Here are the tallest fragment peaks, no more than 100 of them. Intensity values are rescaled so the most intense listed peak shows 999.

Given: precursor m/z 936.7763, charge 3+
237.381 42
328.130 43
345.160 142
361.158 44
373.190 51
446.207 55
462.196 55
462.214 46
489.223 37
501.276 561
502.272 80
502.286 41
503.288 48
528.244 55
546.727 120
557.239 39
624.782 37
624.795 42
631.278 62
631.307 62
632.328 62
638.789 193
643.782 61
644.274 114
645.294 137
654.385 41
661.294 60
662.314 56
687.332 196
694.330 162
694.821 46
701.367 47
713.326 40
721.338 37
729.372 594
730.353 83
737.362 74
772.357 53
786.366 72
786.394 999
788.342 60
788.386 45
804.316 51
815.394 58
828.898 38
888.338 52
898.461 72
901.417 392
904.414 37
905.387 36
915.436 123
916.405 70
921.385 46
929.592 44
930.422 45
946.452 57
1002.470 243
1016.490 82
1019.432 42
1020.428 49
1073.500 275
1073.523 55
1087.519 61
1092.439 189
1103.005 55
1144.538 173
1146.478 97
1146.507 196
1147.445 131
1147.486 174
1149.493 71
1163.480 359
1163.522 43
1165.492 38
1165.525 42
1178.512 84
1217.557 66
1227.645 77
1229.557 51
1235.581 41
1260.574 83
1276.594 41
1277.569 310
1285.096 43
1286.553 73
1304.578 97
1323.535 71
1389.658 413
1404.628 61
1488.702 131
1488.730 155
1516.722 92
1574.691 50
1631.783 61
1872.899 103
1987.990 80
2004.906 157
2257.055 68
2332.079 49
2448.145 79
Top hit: NM(ox)VTGAAQM(ox)DGAILVC(cam)AATDGPMPQTR (highly likely)
Modifications: oxidation on M2, oxidation on M9 and carbamidomethylation on C16 | Elemental formula: C113H190N34O41S4 | Monoisotopic mass: 2807.2711 Da | Intensity explained: 42% | Backbone bonds with an ion: 15 of 26 | Neutral mass: 2807.307 Da
Peak assignments: 501.276 = y4 | 632.328 = y5 | 729.372 = y6 | 786.394 = y7 | 901.417 = y8 | 1002.470 = y9 | 1073.500 = y10 | 1144.538 = y11 | 1304.578 = y12 | 1516.722 = y14 | 815.394 = y15++ | 1872.899 = y18 | 2448.145 = y24 | 361.158 = b3 | 462.196 = b4 | 661.294 = b7 | 528.244 = y10-H2O++ | 1286.553 = y12-H2O | 643.782 = y12-H2O++ | 1165.525 = y23-NH3++ | 644.274 = b7-NH3 | 2004.906 = b20-H2O | 915.436 = precursor-CH4SO+++ | 373.190 = internal LVC(cam)

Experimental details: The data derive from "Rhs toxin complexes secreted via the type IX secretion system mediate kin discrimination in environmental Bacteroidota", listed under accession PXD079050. Origin (species): Chryseobacterium nematophagum. Sample details: material: culture supernatant (secreted proteins); time: overnight culture; extract: TCA precipitation. Proteins were digested with trypsin. Instrument for these spectra: timsTOF HT.